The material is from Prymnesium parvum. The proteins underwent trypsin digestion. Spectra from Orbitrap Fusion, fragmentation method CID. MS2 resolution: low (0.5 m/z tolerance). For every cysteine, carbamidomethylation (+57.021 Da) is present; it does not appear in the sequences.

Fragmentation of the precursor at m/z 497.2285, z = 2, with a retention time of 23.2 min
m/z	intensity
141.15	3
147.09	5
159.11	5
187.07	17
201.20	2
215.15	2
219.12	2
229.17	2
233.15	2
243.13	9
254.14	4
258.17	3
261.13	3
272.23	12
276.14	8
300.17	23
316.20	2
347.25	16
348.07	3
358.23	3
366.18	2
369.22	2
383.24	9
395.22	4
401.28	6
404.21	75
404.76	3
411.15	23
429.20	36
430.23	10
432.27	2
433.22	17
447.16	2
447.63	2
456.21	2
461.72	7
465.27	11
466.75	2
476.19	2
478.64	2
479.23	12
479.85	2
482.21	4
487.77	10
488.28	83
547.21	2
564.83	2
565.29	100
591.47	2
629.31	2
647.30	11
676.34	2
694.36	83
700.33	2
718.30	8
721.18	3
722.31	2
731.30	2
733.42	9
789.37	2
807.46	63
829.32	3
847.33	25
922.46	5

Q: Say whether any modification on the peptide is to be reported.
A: Yes, modified as follows: oxidation on M6.

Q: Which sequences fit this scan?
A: ADLEAM(+15.99)AEK (confident, 99%)

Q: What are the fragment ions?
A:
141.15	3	?
147.09	5	y(1)
159.11	5	a(2)
187.07	17	b(2)
201.20	2	?
215.15	2	?
219.12	2	?
229.17	2	?
233.15	2	?
243.13	9	?
254.14	4	?
258.17	3	y(2)-18
261.13	3	?
272.23	12	a(3)
276.14	8	y(2)
300.17	23	b(3)
316.20	2	?
347.25	16	y(3)
348.07	3	?
358.23	3	?
366.18	2	?
369.22	2	?
383.24	9	?
395.22	4	?
401.28	6	a(4)
404.21	75	y(7)^2+
404.76	3	?
411.15	23	b(4)-18
429.20	36	b(4)
430.23	10	b(4) isotope
432.27	2	?
433.22	17	?
447.16	2	?
447.63	2	?
456.21	2	?
461.72	7	y(8)^2+
465.27	11	?
466.75	2	?
476.19	2	y(4)-18
478.64	2	?
479.23	12	?
479.85	2	?
482.21	4	b(5)-18
487.77	10	?
488.28	83	parent-18^2+
547.21	2	y(5)-18
564.83	2	?
565.29	100	y(5)
591.47	2	?
629.31	2	b(6)-18
647.30	11	b(6)
676.34	2	y(6)-18
694.36	83	y(6)
700.33	2	b(7)-18
718.30	8	b(7)
721.18	3	?
722.31	2	?
731.30	2	?
733.42	9	?
789.37	2	y(7)-18
807.46	63	y(7)
829.32	3	b(8)-18
847.33	25	b(8)
922.46	5	y(8)

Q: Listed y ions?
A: y1, y2, y3, y5, y6, y7 and y8.

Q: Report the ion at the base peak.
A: The signal at m/z 565.29 corresponds to y(5), namely the last 5 residues (AMAEK), charge 1+.